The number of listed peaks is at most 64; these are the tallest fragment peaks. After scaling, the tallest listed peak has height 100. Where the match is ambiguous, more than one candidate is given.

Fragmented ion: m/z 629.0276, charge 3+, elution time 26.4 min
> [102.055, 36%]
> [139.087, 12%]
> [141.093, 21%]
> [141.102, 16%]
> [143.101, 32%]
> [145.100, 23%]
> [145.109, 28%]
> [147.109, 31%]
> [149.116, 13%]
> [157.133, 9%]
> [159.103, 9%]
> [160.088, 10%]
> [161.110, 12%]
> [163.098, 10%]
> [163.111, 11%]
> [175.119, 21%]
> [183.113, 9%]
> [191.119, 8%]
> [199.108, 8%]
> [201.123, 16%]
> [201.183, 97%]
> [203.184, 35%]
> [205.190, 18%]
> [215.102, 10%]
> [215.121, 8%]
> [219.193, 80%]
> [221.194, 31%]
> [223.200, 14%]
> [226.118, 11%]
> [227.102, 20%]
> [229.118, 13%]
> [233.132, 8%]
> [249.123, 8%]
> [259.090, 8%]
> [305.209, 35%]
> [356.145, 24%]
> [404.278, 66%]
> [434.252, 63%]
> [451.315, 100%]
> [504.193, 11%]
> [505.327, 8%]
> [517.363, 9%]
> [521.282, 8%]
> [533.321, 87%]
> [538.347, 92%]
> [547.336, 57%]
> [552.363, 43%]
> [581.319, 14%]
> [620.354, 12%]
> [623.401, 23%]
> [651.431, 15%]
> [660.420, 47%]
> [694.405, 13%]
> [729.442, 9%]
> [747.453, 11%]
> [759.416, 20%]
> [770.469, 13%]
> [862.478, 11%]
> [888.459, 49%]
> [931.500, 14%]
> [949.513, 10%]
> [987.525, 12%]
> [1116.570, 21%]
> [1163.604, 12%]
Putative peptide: (itraq8)-ELISN(deam)SVDAISK(itraq8)
ID confidence: 99%
Modifications: an iTRAQ 8-plex tag on the N-terminus, deamidation on N5 and an iTRAQ 8-plex tag on K12; Chemical formula: C68[13C]14H141N19[15N]2O28; Calculated monoisotopic mass: 1884.0665 Da; Matched intensity: 32%; Bond coverage: 10 of 11; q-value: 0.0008; Measured neutral mass: 1884.061 Da
Explained peaks:
102.055 immonium E
305.209 cleaved tag
434.252 b1
451.315 y1
538.347 y2
547.336 b2
651.431 y3
660.420 b3
729.442 b4-H2O
747.453 b4
862.478 b5
931.500 b6-H2O
949.513 b6
1163.604 b8

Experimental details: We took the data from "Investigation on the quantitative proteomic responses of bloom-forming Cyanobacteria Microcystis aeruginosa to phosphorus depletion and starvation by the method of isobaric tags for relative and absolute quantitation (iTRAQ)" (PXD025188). Sample from Microcystis aeruginosa. Sample conditions: strain: FACHB-905; material: cells; medium: BG-11 with varied phosphorus; time: 7 days; mixed conditions: phosphorus 5.4 mg/L (2 replicates), 0.054 mg/L (3 replicates), 0 mg/L (3 replicates); fraction: SCX fraction 5. The proteins had been digested by trypsin. Tandem mass spectra were obtained on Q Exactive HF by means of HCD fragmentation.